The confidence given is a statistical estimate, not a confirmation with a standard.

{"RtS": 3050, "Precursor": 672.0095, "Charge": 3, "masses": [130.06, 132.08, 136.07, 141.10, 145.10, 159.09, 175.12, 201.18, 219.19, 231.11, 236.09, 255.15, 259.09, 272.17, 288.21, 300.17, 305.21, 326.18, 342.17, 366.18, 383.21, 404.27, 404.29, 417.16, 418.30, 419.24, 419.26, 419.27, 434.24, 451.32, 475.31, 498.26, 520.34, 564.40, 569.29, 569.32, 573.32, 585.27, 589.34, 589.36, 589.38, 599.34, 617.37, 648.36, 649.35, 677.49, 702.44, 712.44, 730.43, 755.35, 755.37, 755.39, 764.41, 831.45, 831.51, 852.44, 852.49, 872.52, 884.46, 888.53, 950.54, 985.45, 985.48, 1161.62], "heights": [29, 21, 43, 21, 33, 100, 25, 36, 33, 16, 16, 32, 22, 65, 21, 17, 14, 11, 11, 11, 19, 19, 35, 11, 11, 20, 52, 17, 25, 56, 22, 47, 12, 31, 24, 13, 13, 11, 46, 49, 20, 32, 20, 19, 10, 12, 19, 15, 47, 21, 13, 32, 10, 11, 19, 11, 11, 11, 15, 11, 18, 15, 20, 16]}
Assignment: (itraq8)-NPTLWLTEWAPEPR
Estimated confidence: 0.50
Could also be: (itraq8)-NPTIWLTEWAPEPR, probability 0.50
Measured neutral mass: 2013.007 Da
Fragment matches (best match): imm(W) at 159.09; y2+ at 272.17; b1+ at 419.26; a3+ at 589.36; b4+ at 730.43; y4+ at 498.26; b3-H2O+ at 599.34; y2-NH3+ at 255.15; y6+ at 755.39; y1+ at 175.12; y5+ at 569.29; b3+ at 617.37; y8+ at 985.48; a4+ at 702.44; y3-H2O+ at 383.21; y7+ at 884.46; b4-H2O+ at 712.44

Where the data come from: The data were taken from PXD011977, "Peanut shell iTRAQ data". Species sampled: Arachis hypogaea. Sample details: run type: fraction series; material: shell; extract: high-pH reversed-phase peptide fraction; itraq channels: mixed treatment conditions. Proteins were digested with trypsin. Instrument for these spectra: TripleTOF 5600.